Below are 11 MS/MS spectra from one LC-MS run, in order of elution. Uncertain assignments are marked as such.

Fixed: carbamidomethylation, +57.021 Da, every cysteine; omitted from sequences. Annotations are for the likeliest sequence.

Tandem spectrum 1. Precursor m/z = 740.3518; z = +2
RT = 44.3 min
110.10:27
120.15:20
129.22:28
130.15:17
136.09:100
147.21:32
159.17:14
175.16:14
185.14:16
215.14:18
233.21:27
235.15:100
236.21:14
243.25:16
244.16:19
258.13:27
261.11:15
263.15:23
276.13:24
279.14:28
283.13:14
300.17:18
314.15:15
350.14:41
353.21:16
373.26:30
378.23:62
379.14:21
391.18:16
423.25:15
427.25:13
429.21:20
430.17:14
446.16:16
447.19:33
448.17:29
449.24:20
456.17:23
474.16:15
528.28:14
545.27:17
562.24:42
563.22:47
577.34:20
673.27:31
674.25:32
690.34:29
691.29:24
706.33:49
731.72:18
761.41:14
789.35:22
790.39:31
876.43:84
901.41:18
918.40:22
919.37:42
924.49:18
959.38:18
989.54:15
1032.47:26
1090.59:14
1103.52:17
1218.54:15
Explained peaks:
ion	m/z
y1	147.21
y2	276.13
y4	447.19
y6	690.34
y7	789.35
b2	263.15
b3	378.23
b4	449.24
b7	790.39
b10	1090.59
y2-H2O	258.13
y4-H2O	429.21
a2	235.15
a3	350.14
y5-NH3 or b5-NH3	545.27
y5 or b5	562.24
b6-H2O or y6-NH3	673.27
b8-NH3 or y8-NH3	901.41
y8 or b8	918.40
immonium Y	136.09
b3 M+1	379.14
Hits: {"VYDALEVQN(deam)GNEK": "65%", "VYDALEVQNGN(deam)EK": "35%"}

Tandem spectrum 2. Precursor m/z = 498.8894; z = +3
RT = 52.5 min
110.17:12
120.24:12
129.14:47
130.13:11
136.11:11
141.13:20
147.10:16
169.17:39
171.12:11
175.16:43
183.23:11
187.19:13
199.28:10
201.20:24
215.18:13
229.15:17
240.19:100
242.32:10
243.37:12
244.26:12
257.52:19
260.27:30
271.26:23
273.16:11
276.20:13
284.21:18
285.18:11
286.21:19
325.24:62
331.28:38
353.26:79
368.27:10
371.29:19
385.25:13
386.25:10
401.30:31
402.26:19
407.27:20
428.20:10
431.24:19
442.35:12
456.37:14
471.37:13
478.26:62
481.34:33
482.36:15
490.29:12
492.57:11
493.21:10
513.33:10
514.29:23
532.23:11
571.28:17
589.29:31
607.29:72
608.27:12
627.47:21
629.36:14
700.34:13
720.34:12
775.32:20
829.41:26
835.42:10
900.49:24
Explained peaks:
ion	m/z
y1	175.16
y2	276.20
y3	407.27
y4	478.26
y5	607.29
y6	720.34
y7	835.42
b2	169.17
b3	284.21
b4	431.24
b5	532.23
b6	589.29
b8	775.32
b5-H2O	514.29
b6-H2O	571.28
a2	141.13
p-H2O^3+	493.21
y5 M+1	608.27
Hits: {"(+26)-AADM(ox)TGADIEAMTR": "90%"}
Modified residues: an acetaldehyde adduct on the N-terminus and oxidation on M4
Matched intensity: 32%
Cleavages seen: 12 of 13
Stretches of unproven order: A1-A2

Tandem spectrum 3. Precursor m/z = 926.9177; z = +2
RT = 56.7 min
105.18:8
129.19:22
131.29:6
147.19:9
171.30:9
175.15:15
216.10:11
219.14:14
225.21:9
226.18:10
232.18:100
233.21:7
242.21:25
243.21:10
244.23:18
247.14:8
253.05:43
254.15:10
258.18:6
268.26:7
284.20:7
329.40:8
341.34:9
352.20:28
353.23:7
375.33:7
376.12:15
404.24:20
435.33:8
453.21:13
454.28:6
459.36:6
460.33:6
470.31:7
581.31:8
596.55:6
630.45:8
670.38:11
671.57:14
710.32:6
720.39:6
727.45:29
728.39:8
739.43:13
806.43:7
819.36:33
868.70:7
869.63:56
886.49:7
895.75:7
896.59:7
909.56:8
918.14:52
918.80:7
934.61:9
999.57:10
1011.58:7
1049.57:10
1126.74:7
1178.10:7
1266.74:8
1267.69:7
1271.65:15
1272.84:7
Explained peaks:
ion	m/z
y1	175.15
y2	232.18
y4	404.24
y7	727.45
y9	1011.58
y13^2+	739.43
y15^2+	869.63
b2	247.14
b3	376.12
y7-NH3	710.32
a2	219.14
p-H2O^2+	918.14
y7 M+1	728.39
Hits: {"DMQ(deam)FATFQRPPEGDGR": "95%"}
Modified residues: deamidation on Q3
Formula: C79H117N23O27S
Matched intensity: 39%
Cleavages seen: 8 of 15
Protein's organism: Salmonella phage
Stretches of unproven order: F4-F7, Q8-R9, P10-E12, G13-D14

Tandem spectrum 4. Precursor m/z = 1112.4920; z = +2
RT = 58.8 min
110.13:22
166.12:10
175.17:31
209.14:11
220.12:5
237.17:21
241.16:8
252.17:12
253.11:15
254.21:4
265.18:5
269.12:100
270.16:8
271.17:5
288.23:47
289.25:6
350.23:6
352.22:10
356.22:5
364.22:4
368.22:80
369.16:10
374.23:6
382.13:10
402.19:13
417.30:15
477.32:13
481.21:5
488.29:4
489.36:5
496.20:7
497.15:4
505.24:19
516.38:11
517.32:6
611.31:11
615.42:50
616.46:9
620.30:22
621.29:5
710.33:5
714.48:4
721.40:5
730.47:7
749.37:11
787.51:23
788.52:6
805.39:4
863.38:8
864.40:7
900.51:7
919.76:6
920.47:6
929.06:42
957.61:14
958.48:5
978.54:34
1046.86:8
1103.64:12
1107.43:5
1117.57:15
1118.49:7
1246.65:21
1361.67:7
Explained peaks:
ion	m/z
y1	175.17
y2	288.23
y3	417.30
y4	516.38
y5	615.42
y6	730.47
y7	787.51
y8	900.51
y9	957.61
y10	1117.57
y11	1246.65
y12	1361.67
y16^2+	929.06
b2	269.12
b3	368.22
b4	505.24
b5	620.30
b6	749.37
b7	863.38
b9	1107.43
b14^2+	805.39
b3-H2O	350.23
b4-NH3	488.29
a2	241.16
a4	477.32
a6	721.40
y17^2+ or b8	978.54
p-H2O^2+	1103.64
immonium H	110.13
b3 M+1	369.16
y5 M+1	616.46
b5 M+1	621.29
y7 M+1	788.52
y9 M+1	958.48
y10 M+1	1118.49
Hits: {"MHVHDENN(deam)ECGIGDVVEIR": "95%"}
Modified residues: deamidation on N8
Formula: C90H142N28O34S2
Matched intensity: 76%
Cleavages seen: 17 of 18
Stretches of unproven order: M1-H2

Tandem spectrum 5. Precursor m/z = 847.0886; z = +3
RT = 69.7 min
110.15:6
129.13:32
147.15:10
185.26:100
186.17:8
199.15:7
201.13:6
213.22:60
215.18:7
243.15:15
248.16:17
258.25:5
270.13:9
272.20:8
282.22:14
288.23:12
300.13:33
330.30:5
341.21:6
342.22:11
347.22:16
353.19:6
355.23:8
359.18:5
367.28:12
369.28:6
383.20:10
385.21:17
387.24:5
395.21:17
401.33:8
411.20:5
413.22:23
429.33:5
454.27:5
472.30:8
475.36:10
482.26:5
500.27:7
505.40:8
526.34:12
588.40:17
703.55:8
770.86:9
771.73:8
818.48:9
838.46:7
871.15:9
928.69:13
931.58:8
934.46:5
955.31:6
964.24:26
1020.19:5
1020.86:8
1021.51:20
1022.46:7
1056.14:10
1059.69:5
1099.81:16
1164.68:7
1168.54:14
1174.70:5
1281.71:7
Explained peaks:
ion	m/z
y1	147.15
y2	248.16
y3	347.22
y4	475.36
y5	588.40
y6	703.55
y7	818.48
y8	931.58
y11	1174.70
y14^2+	770.86
y16^2+	871.15
y17^2+	928.69
y18^2+	964.24
y20^2+	1056.14
y21^2+	1099.81
b2	213.22
b3	342.22
b4	429.33
b5	500.27
y1-H2O	129.13
y3-NH3	330.30
b4-H2O	411.20
b5-H2O	482.26
a2	185.26
a5	472.30
immonium H	110.15
Hits: {"VLESAIAN(deam)AEHNDGADIDDLKVTK": "75%", "VLESAIANAEHN(deam)DGADIDDLKVTK": "20%"}

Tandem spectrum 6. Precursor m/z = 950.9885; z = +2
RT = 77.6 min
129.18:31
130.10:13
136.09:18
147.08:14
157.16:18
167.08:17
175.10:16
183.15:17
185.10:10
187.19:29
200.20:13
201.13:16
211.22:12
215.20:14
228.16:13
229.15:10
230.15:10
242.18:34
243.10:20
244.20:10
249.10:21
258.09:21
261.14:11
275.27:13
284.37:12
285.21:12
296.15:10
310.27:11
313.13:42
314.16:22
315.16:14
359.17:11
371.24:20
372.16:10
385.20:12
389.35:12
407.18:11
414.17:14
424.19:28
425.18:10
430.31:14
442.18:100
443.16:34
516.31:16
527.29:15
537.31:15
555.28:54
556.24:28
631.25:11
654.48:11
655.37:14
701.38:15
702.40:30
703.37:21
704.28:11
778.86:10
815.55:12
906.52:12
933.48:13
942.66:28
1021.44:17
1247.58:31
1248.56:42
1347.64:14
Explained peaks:
ion	m/z
y1	147.08
y2	275.27
y4	516.31
y5	631.25
y6	702.40
y7	815.55
y11	1247.58
b2	185.10
b3	242.18
b4	313.13
b5	442.18
b6	555.28
b7	654.48
y1-H2O	129.18
y3-NH3	371.24
b2-H2O	167.08
b5-H2O	424.19
b6-H2O	537.31
a2	157.16
a4	285.21
a5	414.17
a6	527.29
b5-H2O M+1	425.18
b5 M+1	443.16
Hits: {"(ac)-AAGAELVGMEDLADQIKK": "90%"}
Modified residues: acetylation on the N-terminus
Formula: C81H137N21O29S
Matched intensity: 49%
Cleavages seen: 12 of 17
Stretches of unproven order: A1-A2, G8-D11, Q15-I16

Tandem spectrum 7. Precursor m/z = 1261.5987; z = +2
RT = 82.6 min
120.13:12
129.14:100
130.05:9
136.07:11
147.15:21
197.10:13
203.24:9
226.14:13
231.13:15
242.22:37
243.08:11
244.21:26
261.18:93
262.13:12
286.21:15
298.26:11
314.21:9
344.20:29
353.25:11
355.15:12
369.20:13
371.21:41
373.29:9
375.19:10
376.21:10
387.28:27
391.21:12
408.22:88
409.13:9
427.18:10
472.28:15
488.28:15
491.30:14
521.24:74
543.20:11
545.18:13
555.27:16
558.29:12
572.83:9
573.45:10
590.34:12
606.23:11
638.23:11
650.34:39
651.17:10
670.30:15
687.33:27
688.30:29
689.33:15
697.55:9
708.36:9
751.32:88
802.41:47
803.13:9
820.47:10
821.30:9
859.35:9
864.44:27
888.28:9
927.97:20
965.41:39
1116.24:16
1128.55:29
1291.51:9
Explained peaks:
ion	m/z
y1	147.15
y2	261.18
y3	408.22
y4	521.24
y5	650.34
y6	751.32
y7	864.44
y8	965.41
y9	1128.55
y10	1291.51
b2	242.22
b3	371.21
b4	472.28
b6	687.33
b7	802.41
b8	859.35
y1-H2O	129.14
y3-NH3	391.21
b3-H2O	353.25
b5-H2O	555.27
b6-NH3	670.30
immonium F	120.13
immonium Y	136.07
y3 M+1	409.13
y5 M+1	651.17
Hits: {"LKETTNN(deam)GQEDYYTITELFNK": "80%", "LKETTN(deam)NGQEDYYTITELFNK": "15%"}
Protein's organism: Salmonella phage

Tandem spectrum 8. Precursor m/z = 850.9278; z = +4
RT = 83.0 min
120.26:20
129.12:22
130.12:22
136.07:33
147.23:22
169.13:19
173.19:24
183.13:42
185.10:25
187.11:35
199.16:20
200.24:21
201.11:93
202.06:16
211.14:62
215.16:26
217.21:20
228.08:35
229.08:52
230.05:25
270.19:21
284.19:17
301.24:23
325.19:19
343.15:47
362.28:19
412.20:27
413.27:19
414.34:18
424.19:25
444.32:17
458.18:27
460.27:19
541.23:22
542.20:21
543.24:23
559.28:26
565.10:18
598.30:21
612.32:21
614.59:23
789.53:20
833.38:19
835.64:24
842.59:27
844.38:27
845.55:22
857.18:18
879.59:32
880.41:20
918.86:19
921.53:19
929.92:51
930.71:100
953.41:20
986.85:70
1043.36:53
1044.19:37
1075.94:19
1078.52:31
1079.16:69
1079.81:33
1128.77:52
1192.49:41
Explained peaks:
ion	m/z
y1	147.23
y3	412.20
y5	612.32
y8	953.41
y15^2+	879.59
y16^2+	929.92
y17^2+	986.85
y18^2+	1043.36
y19^2+	1078.52
y21^2+	1192.49
b2	229.08
b3	343.15
b4	458.18
b5	559.28
y1-H2O	129.12
b2-H2O	211.14
b3-H2O	325.19
a2	201.11
y1-NH3 or a1	130.12
y4 or b5-H2O	541.23
b6-H2O or y10^2+	598.30
Hits: {"(ac)-DANDTGSTDVQVALLTAQINHLQGHFAEHKK": "65%"}

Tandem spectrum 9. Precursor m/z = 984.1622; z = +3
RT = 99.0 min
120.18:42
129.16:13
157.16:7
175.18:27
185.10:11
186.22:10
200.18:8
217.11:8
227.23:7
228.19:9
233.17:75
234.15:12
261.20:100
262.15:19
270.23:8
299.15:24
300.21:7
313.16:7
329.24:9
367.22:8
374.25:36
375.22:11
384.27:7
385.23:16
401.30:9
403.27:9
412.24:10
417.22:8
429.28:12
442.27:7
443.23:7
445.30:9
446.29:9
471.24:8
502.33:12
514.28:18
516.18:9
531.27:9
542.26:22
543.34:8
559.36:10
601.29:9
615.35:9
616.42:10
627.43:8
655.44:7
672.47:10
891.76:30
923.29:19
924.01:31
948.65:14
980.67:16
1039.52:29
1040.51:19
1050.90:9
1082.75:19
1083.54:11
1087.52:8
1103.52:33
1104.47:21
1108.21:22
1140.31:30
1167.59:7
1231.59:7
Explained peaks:
ion	m/z
y1	175.18
y3	403.27
y4	502.33
y5	601.29
y9	1103.52
y10	1231.59
y16^2+	923.29
y17^2+	980.67
y19^2+	1082.75
y20^2+	1140.31
b2	261.20
b3	374.25
b4	445.30
b5	559.36
b6	672.47
y1-H2O	157.16
y3-H2O	385.23
b5-NH3	542.26
b6-NH3	655.44
b10-H2O	1087.52
a2	233.17
y10^2+ or y16^3+	616.42
immonium F	120.18
b3 M+1	375.22
b5-NH3 M+1	543.34
y9 M+1	1104.47
Hits: {"FLLANLN(deam)GFNPATDMVKPEEM(ox)VVLDR": "60%", "FLLANLNGFN(deam)PATDMVKPEEM(ox)VVLDR": "10%"}

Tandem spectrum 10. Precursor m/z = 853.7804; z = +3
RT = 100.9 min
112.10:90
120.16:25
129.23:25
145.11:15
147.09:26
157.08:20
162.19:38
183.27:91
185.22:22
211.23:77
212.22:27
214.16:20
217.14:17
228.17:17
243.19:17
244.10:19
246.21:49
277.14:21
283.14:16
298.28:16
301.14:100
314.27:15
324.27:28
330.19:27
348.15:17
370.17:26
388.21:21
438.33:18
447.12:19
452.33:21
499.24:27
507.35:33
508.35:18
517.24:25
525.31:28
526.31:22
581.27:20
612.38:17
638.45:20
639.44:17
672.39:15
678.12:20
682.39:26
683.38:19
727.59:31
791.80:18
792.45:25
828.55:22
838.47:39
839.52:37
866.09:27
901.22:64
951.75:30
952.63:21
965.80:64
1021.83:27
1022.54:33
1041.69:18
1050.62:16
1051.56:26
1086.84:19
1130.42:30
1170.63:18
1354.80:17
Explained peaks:
ion	m/z
y1	147.09
y2	246.21
y6	672.39
y7	828.55
y9	1041.69
y10	1170.63
y12	1354.80
y12^2+	678.12
y13^2+	727.59
y14^2+	791.80
y16^2+	901.22
y17^2+	965.80
y18^2+	1022.54
y19^2+	1086.84
y20^2+	1130.42
b2	145.11
b3	301.14
b4	388.21
b5	517.24
y2-H2O	228.17
b3-H2O	283.14
b4-H2O	370.17
b5-H2O	499.24
b6-H2O	612.38
immonium F	120.16
Hits: {"SGK(fo)SELEAFEVALENVRPTVEVK": "85%"}
Modified residues: formylation on K3
Formula: C112H183N29O39
Matched intensity: 40%
Cleavages seen: 15 of 22
Stretches of unproven order: S1-G2, A8-F9, A12-L13, N15-V16, P18-E21

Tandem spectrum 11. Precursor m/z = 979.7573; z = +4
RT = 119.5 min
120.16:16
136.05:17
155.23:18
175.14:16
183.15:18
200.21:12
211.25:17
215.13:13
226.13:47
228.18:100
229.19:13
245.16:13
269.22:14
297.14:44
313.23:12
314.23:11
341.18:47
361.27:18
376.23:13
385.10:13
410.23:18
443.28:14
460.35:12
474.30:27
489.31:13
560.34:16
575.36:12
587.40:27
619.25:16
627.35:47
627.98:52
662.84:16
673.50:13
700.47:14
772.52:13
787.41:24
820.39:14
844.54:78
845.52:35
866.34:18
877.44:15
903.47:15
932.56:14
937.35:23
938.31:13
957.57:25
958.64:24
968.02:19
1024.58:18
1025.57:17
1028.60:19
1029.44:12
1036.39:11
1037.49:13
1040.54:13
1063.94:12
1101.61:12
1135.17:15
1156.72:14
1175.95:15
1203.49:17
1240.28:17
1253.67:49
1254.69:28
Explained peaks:
ion	m/z
y1	175.14
y3	361.27
y4	474.30
y5	587.40
y6	700.47
y7	787.41
y8	844.54
y9	957.57
y10	1028.60
y12	1156.72
y13	1253.67
y13^2+	627.35
y18^2+	903.47
y22^2+	1135.17
b2	228.18
b3	341.18
b9	1024.58
b22^2+	1240.28
a2	200.21
a3	313.23
immonium F	120.16
immonium Y	136.05
y8 M+1	845.52
y10 M+1	1029.44
y13 M+1	1254.69
Hits: {"LNLFQLSAHPGIVQEGYDETDEIAPGAALGSLLLSVR with a sodium ion in place of a proton (+21.982 Da); the site is not settled": "90%"}
Protein's organism: Salmonella phage

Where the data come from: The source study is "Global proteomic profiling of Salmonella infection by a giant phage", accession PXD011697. This one is from Salmonella phage SPN3US. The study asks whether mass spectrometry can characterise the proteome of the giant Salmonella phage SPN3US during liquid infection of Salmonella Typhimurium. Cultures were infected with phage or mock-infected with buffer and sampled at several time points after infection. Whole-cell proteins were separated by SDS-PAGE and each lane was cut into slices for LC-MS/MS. Conditions of this sample: material: cells; medium: M9CA medium with glucose. Peptides were generated by digestion with trypsin. Spectra from Orbitrap Fusion Lumos. Fragment tolerance: 0.5 m/z.